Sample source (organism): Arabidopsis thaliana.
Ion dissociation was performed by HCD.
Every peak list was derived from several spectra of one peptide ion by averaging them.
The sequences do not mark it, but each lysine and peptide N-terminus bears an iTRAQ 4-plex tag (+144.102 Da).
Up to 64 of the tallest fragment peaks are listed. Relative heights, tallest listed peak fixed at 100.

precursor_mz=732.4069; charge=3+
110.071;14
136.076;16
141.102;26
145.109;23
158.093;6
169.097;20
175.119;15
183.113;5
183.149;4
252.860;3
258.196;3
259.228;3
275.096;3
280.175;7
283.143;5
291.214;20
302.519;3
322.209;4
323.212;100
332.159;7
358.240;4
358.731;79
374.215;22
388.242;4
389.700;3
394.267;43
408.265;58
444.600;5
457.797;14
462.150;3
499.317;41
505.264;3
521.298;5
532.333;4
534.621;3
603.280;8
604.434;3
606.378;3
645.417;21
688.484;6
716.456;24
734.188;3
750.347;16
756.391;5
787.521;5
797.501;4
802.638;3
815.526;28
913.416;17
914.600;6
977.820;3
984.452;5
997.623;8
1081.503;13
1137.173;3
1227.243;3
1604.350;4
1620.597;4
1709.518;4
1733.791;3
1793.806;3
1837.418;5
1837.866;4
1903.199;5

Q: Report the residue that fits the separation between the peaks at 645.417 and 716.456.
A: It works out to 71.039, which fits alanine (A) (residue mass 71.037).

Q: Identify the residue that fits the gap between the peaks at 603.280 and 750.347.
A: Subtraction gives 147.067, which matches the residue mass of phenylalanine (F) (147.068).

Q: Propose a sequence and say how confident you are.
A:
* IKDAVVTVPAYFNDAQR, probability 0.99

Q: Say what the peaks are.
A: 136.076 = immonium Y; 141.102 = internal PA-28; 145.109 = tag ion; 158.093 = y1-17; 169.097 = internal PA; 175.119 = y1; 258.196 = b1; 323.212 = b3^2; 332.159 = internal PAY; 358.731 = b4^2; 374.215 = y3; 408.265 = b5^2; 457.797 = b6^2; 499.317 = b7-18^2; 603.280 = y5; 606.378 = b9^2; 645.417 = b3; 716.456 = b4; 750.347 = y6; 787.521 = a5; 797.501 = b5-18; 815.526 = b5; 913.416 = y7; 914.600 = b6; 984.452 = y8; 997.623 = b7-18; 1081.503 = y9

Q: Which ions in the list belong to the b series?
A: b1, b3, b4, b5, b6 and b9.

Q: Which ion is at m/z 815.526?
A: m/z 815.526 is due to b5, that is, the first 5 residues (IKDAV), charge 1+.